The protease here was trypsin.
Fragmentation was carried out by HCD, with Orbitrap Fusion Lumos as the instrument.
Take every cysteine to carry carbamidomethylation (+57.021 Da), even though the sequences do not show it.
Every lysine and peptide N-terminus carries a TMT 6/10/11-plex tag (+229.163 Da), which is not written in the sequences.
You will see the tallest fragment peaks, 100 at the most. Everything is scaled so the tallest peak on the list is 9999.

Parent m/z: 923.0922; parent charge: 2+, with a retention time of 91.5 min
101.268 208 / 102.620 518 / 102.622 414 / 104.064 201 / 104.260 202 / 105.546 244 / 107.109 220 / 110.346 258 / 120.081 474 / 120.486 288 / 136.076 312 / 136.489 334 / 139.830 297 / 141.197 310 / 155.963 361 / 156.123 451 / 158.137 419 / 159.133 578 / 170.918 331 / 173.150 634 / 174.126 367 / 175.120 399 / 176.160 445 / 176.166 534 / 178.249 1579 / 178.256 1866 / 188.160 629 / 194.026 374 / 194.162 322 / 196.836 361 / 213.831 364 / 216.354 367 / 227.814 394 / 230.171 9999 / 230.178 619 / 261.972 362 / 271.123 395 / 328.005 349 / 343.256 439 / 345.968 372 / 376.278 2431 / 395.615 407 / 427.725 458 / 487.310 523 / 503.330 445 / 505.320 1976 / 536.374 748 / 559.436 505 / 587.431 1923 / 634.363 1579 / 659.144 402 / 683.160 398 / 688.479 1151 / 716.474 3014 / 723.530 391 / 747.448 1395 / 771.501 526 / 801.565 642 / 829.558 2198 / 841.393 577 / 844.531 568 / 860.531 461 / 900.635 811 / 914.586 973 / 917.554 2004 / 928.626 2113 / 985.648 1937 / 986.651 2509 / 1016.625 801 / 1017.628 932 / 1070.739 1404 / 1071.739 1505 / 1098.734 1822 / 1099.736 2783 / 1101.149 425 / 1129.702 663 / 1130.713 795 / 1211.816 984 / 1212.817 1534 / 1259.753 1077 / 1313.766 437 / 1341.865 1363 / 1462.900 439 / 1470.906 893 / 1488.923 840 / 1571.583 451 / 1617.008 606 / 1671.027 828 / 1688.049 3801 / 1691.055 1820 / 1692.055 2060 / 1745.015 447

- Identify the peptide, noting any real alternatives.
  KELVGIIEEK (confidence 99%)

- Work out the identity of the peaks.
  230.17 intact tag | 376.28 y1 | 487.31 y2-H2O | 505.32 y2 | 559.44 a1 | 587.43 b1 | 634.36 y3 | 688.48 a2 | 716.47 b2 | 747.45 y4 | 801.57 a3 | 829.56 b3 | 860.53 y5 | 900.64 a4 | 917.55 y6 | 928.63 b4 | 985.65 b5 | 1016.63 y7 | 1017.63 y7 13C | 1070.74 a6 | 1071.74 a6 13C | 1098.73 b6 | 1129.70 y8 | 1130.71 y8 13C | 1211.82 b7

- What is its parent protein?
  Rhamnan synthesis F (Dhaf_4462, B8FVR3), residues 328 to 337.

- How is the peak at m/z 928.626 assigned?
  At m/z 928.626 the ion is b4, which denotes the first 4 residues (KELV), charge 1+.

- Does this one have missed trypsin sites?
  Cleavage did not occur after K1; the total is 1.